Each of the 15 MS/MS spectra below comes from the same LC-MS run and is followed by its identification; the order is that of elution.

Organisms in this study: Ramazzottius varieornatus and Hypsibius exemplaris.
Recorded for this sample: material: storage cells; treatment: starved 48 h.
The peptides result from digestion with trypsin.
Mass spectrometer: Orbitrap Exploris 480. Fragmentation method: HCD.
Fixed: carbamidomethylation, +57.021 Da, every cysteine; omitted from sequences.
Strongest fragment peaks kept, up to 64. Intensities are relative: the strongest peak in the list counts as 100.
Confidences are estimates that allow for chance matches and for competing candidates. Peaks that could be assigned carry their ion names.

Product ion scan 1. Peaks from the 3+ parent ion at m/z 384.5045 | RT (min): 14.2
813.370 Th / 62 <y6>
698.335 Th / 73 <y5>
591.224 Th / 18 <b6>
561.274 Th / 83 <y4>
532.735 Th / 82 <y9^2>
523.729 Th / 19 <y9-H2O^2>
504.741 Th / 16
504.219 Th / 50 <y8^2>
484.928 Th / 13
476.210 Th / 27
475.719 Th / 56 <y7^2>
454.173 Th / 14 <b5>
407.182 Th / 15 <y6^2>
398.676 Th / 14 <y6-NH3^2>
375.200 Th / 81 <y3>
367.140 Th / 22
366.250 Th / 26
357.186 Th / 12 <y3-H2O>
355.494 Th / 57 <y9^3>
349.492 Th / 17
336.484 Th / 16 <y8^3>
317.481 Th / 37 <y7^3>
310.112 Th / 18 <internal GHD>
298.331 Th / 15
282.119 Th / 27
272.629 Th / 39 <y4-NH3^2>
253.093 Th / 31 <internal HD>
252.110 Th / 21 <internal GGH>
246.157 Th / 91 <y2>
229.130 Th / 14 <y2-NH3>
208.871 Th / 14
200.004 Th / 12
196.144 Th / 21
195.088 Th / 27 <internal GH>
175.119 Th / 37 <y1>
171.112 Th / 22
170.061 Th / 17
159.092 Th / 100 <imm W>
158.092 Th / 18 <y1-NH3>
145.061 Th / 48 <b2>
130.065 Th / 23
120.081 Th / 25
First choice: SGGHDHWEAR, 99%
Modifications: none
Monoisotopic mass: 1150.4904 Da
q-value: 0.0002

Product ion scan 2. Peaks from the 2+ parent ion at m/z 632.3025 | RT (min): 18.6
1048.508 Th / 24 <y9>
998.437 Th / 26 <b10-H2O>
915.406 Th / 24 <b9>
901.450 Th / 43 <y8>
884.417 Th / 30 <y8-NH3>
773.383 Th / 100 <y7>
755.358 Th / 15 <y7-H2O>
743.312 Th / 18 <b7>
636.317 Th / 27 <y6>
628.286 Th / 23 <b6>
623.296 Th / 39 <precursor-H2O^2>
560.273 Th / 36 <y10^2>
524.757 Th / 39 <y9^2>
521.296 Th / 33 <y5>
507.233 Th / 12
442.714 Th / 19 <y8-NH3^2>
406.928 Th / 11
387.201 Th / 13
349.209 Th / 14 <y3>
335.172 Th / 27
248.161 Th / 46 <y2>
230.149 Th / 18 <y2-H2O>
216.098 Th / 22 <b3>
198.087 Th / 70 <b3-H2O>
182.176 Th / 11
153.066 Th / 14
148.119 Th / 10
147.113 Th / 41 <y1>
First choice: GSAFQHDTATTK, 99%
Modifications: none
Monoisotopic mass: 1262.5891 Da
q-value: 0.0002

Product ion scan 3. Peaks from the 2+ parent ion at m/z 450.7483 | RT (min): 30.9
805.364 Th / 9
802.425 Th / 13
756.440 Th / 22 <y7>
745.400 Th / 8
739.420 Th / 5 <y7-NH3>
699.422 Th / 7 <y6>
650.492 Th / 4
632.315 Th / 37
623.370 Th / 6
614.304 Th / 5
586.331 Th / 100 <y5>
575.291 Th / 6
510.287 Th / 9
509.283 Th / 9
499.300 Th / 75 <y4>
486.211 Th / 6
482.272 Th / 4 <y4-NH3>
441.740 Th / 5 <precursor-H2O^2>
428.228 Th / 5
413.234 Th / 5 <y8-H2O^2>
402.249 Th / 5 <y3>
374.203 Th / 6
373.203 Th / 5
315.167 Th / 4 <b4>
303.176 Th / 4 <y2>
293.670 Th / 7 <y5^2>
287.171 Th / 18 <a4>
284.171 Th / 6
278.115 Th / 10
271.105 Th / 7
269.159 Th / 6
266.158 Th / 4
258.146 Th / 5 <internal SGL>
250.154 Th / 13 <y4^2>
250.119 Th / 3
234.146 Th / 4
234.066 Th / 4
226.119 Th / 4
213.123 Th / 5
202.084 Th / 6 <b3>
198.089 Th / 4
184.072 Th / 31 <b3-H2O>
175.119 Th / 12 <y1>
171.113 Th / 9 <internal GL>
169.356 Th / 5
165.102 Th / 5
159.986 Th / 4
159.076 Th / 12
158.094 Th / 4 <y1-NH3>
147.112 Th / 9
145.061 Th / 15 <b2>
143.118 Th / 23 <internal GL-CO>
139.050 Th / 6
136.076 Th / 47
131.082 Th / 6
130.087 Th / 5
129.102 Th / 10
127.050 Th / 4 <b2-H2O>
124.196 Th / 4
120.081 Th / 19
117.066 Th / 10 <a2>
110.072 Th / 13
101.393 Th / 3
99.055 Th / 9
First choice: GSGLSPVQR, 99%
Modifications: none
Monoisotopic mass: 899.4825 Da
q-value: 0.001

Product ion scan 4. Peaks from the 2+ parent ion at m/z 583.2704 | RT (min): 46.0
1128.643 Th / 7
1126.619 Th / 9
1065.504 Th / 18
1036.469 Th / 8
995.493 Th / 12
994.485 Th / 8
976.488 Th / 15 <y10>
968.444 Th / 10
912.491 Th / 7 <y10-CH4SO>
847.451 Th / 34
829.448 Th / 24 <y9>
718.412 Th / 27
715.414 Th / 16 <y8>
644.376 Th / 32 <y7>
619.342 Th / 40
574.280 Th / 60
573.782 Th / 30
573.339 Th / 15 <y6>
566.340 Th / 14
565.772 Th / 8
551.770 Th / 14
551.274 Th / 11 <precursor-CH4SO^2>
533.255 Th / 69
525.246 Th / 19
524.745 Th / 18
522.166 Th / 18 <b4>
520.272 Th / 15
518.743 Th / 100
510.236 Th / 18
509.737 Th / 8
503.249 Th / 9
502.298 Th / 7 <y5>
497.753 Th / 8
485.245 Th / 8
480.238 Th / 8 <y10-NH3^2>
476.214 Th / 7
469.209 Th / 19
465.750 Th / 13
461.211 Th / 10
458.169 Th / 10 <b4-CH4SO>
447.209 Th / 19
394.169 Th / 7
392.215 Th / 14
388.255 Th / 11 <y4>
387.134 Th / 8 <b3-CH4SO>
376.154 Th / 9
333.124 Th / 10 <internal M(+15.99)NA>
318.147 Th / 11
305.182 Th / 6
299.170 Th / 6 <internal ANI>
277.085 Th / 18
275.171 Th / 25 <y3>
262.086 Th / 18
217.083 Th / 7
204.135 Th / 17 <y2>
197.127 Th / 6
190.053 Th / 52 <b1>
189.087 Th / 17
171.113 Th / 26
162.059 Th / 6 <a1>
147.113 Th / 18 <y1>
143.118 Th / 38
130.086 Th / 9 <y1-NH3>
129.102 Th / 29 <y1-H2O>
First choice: (+42.01)-M(+15.99)M(+15.99)NAAANIAGK, 99%
Modifications: acetylation on the N-terminus, oxidation on M1 and oxidation on M2
Monoisotopic mass: 1164.5267 Da
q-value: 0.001

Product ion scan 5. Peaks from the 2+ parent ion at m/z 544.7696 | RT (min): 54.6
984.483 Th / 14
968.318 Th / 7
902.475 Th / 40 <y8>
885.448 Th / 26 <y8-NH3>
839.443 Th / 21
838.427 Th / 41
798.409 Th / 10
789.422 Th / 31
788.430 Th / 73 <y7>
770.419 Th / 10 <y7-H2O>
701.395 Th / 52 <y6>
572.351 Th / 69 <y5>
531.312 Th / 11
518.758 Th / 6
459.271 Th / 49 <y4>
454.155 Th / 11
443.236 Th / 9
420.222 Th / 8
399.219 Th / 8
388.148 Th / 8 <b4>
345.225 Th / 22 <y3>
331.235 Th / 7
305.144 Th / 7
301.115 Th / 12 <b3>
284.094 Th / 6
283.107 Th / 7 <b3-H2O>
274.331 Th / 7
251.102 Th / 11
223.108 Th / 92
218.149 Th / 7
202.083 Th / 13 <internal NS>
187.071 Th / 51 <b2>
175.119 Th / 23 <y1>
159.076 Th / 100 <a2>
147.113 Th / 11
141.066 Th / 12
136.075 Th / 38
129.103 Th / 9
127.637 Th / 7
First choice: DANSELNGLR, 99%
Modifications: none
Monoisotopic mass: 1087.5258 Da
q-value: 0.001

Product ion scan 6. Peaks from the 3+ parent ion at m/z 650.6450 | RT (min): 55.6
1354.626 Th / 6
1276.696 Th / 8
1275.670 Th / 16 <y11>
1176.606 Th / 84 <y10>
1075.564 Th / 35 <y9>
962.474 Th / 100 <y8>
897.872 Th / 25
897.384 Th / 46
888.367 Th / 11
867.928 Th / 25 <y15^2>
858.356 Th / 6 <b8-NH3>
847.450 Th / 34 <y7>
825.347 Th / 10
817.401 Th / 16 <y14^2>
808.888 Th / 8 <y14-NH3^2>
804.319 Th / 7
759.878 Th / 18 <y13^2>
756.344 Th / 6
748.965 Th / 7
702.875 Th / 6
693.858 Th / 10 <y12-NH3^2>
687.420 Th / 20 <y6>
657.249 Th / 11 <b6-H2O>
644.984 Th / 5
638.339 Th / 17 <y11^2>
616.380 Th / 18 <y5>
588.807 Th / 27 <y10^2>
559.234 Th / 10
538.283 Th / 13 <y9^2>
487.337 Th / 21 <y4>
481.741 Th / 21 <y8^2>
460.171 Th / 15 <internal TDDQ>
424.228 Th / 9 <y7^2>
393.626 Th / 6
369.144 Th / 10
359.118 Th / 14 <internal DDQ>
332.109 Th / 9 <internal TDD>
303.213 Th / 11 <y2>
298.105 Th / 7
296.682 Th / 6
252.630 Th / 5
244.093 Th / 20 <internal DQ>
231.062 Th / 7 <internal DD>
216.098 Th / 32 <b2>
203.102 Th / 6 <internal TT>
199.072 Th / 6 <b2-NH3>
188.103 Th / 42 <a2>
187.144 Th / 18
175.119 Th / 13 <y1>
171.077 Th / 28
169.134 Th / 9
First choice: NTTDDQVTIDCAEAIKR, 99%
Modifications: only the fixed ones
Monoisotopic mass: 1948.9160 Da
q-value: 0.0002

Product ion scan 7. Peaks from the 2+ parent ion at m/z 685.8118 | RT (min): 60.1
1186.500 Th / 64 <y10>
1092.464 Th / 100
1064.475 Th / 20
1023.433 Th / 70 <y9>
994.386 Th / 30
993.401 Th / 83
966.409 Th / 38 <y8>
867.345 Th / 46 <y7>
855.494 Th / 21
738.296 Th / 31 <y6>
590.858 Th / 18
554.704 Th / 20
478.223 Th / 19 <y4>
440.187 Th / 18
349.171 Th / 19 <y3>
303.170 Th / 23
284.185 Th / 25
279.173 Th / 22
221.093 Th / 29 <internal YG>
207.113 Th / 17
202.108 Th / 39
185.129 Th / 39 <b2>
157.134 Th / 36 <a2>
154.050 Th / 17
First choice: LAYGVEMEESDK, 99%
Modifications: none
Monoisotopic mass: 1369.6071 Da
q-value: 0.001

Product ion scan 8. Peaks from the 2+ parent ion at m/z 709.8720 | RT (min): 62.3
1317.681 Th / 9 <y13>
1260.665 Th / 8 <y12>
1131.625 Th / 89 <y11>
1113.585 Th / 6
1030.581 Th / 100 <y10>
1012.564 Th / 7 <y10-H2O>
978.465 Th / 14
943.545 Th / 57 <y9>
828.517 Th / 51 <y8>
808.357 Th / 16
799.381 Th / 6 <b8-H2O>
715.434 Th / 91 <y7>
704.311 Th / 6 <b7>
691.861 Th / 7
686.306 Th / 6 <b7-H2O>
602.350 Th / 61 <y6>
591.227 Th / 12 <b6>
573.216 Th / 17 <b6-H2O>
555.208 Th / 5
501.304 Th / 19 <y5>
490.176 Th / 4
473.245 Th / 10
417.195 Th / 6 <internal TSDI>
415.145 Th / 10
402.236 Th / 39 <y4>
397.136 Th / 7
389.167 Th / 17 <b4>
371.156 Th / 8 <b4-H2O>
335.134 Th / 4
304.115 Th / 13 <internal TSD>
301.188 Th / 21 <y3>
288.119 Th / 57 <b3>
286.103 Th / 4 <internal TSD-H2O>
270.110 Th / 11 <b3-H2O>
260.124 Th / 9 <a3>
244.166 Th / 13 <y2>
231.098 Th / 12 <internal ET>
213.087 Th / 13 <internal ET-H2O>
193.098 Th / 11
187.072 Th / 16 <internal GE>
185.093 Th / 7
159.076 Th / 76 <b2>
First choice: TGETSDIITVTGPK, 99%
Modifications: none
Monoisotopic mass: 1417.7300 Da
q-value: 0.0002

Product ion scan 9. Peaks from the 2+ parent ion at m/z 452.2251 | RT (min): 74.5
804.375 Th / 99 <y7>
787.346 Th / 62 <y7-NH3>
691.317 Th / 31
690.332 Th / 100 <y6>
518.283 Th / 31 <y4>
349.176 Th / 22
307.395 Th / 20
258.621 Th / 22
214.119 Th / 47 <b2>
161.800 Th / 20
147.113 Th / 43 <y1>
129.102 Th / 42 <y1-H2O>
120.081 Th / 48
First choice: VNGDELEK, 98%
Modifications: none
Monoisotopic mass: 902.4345 Da
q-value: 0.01

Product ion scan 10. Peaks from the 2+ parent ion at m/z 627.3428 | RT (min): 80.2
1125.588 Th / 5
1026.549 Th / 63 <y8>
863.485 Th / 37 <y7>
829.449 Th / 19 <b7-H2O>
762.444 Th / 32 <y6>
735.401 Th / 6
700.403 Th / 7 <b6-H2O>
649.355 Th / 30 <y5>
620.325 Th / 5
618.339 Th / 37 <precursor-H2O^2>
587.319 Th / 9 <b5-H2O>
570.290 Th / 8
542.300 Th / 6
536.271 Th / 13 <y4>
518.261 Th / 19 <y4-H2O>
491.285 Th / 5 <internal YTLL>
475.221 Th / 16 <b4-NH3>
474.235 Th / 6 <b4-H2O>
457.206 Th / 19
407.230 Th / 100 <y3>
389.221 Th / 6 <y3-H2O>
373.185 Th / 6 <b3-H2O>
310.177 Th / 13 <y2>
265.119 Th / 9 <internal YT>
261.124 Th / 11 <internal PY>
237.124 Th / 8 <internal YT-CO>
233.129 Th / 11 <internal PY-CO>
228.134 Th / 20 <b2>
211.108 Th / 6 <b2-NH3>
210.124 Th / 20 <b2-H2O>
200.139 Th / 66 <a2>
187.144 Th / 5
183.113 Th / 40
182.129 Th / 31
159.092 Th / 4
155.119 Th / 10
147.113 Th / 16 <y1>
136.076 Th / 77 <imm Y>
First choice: QVYTLLEPYK, 99%
Modifications: none
Monoisotopic mass: 1252.6703 Da
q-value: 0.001

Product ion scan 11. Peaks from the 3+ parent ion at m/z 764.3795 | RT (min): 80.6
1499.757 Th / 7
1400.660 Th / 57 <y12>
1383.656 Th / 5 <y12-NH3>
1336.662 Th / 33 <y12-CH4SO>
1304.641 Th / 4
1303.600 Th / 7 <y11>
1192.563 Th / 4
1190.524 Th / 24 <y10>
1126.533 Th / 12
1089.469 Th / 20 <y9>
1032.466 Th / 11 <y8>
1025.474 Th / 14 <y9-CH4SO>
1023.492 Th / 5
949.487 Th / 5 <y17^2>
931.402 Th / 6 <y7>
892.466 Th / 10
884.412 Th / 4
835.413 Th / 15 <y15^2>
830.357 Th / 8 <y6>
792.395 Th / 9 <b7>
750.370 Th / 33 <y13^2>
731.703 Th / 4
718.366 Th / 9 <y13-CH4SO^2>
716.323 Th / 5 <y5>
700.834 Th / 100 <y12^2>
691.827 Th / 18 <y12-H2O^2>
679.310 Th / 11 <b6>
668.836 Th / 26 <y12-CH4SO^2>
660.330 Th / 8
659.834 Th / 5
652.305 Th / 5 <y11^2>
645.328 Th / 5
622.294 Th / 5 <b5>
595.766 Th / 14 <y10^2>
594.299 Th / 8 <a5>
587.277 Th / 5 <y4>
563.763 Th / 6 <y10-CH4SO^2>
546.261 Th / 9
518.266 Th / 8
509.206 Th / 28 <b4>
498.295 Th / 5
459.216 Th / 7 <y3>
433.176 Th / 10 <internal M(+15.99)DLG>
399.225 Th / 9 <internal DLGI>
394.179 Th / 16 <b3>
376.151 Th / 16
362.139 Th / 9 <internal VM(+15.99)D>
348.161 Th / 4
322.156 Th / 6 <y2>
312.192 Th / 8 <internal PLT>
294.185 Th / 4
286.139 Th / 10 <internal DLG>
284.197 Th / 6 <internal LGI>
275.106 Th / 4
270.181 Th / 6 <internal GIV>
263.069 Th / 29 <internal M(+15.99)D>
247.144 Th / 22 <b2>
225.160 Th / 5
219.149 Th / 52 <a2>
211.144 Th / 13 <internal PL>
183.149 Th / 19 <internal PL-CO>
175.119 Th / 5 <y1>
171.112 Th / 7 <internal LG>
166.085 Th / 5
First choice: FVM(+15.99)DLGIVPLTGTTNEQHM(+15.99)R, 99%
Modifications: oxidation on M3 and oxidation on M19
Monoisotopic mass: 2290.1086 Da
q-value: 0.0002

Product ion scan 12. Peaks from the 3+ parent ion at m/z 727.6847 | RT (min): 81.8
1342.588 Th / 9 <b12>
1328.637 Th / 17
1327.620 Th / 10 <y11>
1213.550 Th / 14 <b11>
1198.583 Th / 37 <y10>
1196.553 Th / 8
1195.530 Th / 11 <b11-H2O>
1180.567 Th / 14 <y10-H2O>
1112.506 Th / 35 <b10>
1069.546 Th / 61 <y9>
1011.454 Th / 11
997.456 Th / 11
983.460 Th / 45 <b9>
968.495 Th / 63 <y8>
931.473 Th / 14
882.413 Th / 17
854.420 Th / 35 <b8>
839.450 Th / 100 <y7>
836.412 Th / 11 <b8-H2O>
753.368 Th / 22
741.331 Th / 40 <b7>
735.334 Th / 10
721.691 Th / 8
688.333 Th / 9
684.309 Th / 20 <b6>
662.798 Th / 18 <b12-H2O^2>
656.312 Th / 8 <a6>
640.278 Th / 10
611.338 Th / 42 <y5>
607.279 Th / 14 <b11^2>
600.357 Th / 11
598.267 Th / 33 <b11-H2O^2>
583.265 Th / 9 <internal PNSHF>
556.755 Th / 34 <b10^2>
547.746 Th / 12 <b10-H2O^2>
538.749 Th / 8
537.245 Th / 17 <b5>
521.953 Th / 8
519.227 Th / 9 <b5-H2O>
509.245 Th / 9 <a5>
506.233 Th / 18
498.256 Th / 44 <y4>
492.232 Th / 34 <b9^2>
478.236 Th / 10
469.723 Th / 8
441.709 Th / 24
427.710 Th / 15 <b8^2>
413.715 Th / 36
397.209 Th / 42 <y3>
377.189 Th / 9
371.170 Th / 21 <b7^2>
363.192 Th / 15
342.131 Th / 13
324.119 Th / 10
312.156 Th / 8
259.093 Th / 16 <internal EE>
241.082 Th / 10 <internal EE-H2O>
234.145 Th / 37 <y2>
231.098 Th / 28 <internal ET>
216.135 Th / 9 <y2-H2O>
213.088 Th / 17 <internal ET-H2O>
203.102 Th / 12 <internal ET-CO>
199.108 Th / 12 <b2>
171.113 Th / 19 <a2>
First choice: TPNSHFGIEETELDLTYSK, 99%
Modifications: none
Monoisotopic mass: 2180.0273 Da
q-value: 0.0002

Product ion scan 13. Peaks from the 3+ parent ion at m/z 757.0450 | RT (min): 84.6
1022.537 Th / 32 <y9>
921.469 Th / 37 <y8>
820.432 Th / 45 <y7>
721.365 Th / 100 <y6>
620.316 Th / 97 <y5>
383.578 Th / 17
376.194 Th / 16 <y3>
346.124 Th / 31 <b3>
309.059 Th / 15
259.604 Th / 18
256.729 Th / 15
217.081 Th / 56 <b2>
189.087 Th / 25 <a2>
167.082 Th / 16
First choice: TDEPSTVTITTTTTVTPFSNR, 90%
Modifications: none
Monoisotopic mass: 2268.1121 Da
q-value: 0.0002

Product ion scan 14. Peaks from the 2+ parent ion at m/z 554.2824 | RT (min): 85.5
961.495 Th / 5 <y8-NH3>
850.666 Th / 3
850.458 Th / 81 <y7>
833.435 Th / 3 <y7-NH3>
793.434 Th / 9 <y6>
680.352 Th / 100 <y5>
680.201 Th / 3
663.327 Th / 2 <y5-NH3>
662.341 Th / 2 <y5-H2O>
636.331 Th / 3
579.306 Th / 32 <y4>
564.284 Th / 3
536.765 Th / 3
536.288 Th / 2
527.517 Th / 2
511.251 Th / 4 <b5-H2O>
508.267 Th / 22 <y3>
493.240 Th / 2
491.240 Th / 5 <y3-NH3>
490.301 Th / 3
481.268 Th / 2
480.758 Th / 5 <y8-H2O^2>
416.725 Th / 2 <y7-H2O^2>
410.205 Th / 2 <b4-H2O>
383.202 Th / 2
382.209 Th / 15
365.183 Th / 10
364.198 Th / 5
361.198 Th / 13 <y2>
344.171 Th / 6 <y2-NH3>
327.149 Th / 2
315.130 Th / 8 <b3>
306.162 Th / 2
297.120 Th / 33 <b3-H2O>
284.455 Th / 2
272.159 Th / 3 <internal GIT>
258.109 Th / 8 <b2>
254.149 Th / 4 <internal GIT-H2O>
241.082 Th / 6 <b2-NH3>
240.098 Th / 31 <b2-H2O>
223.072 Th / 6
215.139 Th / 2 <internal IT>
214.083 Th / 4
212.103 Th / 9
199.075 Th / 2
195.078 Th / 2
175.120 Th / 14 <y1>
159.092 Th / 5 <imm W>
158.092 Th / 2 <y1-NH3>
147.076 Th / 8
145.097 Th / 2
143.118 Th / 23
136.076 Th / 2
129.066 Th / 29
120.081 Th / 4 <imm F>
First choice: EQGITAFWR, 99%
Modifications: none
Monoisotopic mass: 1106.5509 Da
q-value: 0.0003

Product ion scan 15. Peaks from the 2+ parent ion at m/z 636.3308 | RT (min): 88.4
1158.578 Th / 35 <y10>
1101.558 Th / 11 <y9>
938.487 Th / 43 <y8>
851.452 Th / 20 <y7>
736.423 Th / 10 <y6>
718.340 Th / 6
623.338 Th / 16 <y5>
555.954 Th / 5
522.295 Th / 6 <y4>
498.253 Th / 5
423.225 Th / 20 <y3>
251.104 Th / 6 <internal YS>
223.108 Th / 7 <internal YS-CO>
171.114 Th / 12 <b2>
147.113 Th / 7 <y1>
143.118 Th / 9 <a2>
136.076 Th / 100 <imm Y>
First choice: LGYSDITVFEK, 99%
Modifications: none
Monoisotopic mass: 1270.6445 Da
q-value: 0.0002